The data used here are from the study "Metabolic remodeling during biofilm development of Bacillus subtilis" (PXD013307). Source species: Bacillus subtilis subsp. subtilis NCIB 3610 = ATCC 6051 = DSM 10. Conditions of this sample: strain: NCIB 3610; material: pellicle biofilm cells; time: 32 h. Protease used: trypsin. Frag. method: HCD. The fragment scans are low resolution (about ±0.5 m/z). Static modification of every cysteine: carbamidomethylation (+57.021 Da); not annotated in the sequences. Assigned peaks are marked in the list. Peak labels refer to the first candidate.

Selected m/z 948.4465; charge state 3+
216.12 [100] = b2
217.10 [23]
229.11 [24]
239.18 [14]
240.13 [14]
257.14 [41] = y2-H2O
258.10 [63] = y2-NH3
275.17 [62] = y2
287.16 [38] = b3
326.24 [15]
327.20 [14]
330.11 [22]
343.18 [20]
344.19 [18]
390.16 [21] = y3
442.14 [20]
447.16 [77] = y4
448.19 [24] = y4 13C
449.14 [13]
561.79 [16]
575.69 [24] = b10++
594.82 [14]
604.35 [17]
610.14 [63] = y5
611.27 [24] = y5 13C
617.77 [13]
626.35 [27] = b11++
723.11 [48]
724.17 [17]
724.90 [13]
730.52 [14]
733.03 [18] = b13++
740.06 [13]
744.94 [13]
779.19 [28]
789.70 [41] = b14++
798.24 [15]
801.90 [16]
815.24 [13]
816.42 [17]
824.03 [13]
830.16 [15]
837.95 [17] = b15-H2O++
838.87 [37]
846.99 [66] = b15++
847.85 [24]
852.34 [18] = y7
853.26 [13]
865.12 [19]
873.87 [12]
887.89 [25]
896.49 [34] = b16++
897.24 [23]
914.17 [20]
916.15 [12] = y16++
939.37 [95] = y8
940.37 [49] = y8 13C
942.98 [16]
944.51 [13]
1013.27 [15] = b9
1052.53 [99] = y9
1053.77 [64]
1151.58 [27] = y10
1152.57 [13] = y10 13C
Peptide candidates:
1. TNAGCCLHVHTVNNNVISELYGDQK, confident
Mods: only the fixed ones
Error: +1.8 ppm
Intensity explained: 58%
Bond coverage: 15 of 24
Protein match: Methylthioribulose-1-phosphate dehydratase (mtnB, O31668)
Taxon: Bacillus subtilis
Measured neutral mass: 2842.318 Da
Order not shown by the fragments: T1-N2, G4-V9, V12-N13, E19-L20, Q24-K25